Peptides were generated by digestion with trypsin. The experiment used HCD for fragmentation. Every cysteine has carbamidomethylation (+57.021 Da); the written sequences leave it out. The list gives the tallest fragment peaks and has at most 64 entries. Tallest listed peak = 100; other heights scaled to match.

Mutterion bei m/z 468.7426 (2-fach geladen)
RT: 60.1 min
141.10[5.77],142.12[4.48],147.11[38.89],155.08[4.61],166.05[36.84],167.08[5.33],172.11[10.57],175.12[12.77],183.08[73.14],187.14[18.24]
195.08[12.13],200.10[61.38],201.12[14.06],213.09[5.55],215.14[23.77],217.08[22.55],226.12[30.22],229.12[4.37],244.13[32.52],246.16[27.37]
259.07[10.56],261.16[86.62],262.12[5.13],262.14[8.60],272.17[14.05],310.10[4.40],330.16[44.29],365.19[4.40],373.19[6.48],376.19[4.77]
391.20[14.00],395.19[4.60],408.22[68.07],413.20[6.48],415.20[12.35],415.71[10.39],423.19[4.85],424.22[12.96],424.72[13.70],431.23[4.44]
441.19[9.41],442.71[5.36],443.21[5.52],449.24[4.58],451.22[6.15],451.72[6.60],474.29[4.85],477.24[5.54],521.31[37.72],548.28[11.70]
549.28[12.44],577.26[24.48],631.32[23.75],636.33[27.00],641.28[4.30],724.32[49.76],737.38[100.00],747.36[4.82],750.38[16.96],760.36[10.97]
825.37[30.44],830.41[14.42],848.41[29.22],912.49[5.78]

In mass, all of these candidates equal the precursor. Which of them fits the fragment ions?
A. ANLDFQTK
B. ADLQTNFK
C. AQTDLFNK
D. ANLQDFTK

AQTDLFNK (C). How many b and y ions does each candidate match? 1 for A, 2 for B, 7 for C and 1 for D.

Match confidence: 99%
Ions assigned:
147.11,y1
172.11,a2
183.08,b2-NH3
200.10,b2
201.12,DL-CO internal
217.08,TD internal
229.12,DL internal
244.13,y2-NH3
261.16,y2
262.12,FN internal
330.16,TDL internal
376.19,DLF internal
391.20,y3-NH3
408.22,y3
424.22,y7-H2O²⁺
424.72,y7-H2O²⁺ iso1
477.24,TDLF internal
521.31,y4
636.33,y5
737.38,y6
848.41,y7-NH3